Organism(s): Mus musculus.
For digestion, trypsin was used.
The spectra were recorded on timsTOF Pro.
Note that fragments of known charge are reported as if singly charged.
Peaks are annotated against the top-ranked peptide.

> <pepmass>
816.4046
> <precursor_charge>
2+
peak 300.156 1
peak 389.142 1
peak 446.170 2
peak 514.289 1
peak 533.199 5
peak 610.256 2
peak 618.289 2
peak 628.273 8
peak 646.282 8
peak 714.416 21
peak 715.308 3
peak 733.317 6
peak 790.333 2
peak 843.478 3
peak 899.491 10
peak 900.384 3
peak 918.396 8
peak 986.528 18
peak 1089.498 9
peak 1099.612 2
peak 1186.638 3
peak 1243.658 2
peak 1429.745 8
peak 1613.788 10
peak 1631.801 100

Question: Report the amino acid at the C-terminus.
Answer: Arginine [R].

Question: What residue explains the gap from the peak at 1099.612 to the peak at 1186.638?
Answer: The interval measures 87.026 and matches serine (S), residue mass 87.032.

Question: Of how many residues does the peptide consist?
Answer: Residue count: 14.

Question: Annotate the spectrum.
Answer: y5 714.416; y7 +GQ 899.491; y8 +S 986.528; y9 +L 1099.612; y10 +S 1186.638; y11 +G 1243.658; y12 +W 1429.745; b3 +SDW 389.142; b4 +G 446.170; b5 +S 533.199; b6 +L 646.282; b7 +S 733.317; b8 +G 790.333; b9 +Q 918.396; b6-H2O 628.273; b7-H2O 715.308; b9-H2O 900.384; a6 618.289; precursor 1631.801

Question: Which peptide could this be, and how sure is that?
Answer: SDWGSLSGQPK[hydroxyisobutyryl]VER
Probability correct: 90%

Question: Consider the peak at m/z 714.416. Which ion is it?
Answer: The peak at m/z 714.416 comes from y5, that is, the last 5 residues (PKVER), charge 1+.

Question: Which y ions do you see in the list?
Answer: y5, y7, y8, y9, y10, y11 and y12.